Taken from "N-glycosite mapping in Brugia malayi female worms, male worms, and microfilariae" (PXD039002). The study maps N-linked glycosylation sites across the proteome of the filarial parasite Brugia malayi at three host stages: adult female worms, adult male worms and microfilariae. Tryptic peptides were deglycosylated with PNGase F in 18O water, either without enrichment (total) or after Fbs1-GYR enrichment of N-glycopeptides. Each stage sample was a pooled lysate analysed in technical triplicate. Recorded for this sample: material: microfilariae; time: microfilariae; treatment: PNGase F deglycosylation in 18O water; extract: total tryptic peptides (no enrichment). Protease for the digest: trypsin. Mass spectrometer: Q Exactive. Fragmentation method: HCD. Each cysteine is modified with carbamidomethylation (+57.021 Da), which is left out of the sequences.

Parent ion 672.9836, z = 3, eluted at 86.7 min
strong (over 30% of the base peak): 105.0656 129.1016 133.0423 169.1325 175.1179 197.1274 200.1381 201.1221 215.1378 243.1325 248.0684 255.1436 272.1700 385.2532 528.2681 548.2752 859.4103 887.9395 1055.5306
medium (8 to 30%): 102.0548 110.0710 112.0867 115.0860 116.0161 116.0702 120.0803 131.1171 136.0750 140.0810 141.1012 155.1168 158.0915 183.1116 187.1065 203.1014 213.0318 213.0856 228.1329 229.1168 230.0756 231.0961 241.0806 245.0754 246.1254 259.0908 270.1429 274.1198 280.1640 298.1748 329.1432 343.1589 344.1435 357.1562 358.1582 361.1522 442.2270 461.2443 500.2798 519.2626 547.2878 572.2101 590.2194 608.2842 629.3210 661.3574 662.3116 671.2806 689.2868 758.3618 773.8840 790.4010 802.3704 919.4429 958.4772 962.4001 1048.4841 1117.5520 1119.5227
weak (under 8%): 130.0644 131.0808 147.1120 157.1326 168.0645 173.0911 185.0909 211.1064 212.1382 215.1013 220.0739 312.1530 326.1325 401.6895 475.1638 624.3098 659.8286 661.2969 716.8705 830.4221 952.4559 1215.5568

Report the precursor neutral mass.
2015.929 Da, i.e. (m/z − 1.00728) × 3.

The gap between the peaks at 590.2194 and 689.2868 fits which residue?
Difference 99.0674, in line with valine (V) (residue mass 99.0684).

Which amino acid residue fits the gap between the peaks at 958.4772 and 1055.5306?
The residue mass of proline (P) is 97.0528, which matches the gap of 97.0534.

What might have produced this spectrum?
SCINDVLCPVTEEDIPR, 99%

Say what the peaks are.
  102.0548 Imm-E
  112.0867 Imm-R-NH3
  133.0423 Imm-C(cam)
  158.0915 y1-NH3
  175.1179 y1
  220.0739 a2
  248.0684 b2
  255.1436 y2-NH3
  272.1700 y2
  280.1640 int. PVT-H2O
  298.1748 int. PVT
  329.1432 int. NDV
  343.1589 int. IND
  357.1562 int. CPV
  361.1522 b3
  385.2532 y3
  442.2270 int. INDV
  475.1638 int. TEED
  500.2798 y4
  519.2626 y9-H2O++
  528.2681 y9++
  572.2101 b5-H2O
  590.2194 b5
  608.2842 y10++
  629.3210 y5
  661.2969 a6
  671.2806 b6-H2O
  689.2868 b6
  758.3618 y6
  802.3704 b7
  859.4103 y7
  958.4772 y8
  962.4001 b8
  1055.5306 y9
  1215.5568 y10
Probable co-eluting peptide: LEDIDLAKAEEELSSAQR/3 at m/z 673.01, with b2 243.1325, b3 358.1582, y4 461.2443, y5 548.2752, y6 661.3574, y7 790.4010, y8 919.4429, y9 1048.4841, y10 1119.5227